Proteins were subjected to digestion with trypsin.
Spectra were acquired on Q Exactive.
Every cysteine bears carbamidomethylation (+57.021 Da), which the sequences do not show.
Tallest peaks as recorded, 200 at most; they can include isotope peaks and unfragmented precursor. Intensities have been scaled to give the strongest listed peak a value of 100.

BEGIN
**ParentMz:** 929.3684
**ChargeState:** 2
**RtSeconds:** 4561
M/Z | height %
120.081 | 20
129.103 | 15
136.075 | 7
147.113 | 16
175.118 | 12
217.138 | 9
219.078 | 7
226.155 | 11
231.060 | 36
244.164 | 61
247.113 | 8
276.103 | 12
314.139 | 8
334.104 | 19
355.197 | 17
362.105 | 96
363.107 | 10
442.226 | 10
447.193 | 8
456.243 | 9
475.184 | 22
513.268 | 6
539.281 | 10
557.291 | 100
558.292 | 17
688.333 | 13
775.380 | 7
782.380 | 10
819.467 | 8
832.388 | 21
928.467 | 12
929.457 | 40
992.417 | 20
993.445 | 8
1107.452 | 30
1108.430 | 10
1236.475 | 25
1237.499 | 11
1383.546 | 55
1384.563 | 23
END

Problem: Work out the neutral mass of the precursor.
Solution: Mass (neutral) 1856.722 Da, computed as (m/z − 1.00728) × 2.

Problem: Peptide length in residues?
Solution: Its length is 16 residues.

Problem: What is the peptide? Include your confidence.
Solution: {"DDMIFEDCGSMPSEPK": "99%"}

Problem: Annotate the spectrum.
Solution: 557.29 (y5); 362.11 (b3); 244.16 (y2); 1383.55 (y12); 231.06 (b2); 1107.45 (y10); 1236.48 (y11); 475.18 (b4); 832.39 (y8); 992.42 (y9); 120.08 (F immonium); 334.10 (a3); 558.29 (y5 iso1); 355.20 (y3-H2O); 147.11 (y1); 129.10 (y1-H2O); 688.33 (y6); 276.10 (internal GSM); 226.16 (y2-H2O); 363.11 (b3 iso1); 442.23 (y4-H2O); 539.28 (y5-H2O); 447.19 (a4); 775.38 (y7); 219.08 (internal SM)

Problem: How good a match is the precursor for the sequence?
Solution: Theoretical m/z = 929.3706, thus error = -2.4 ppm.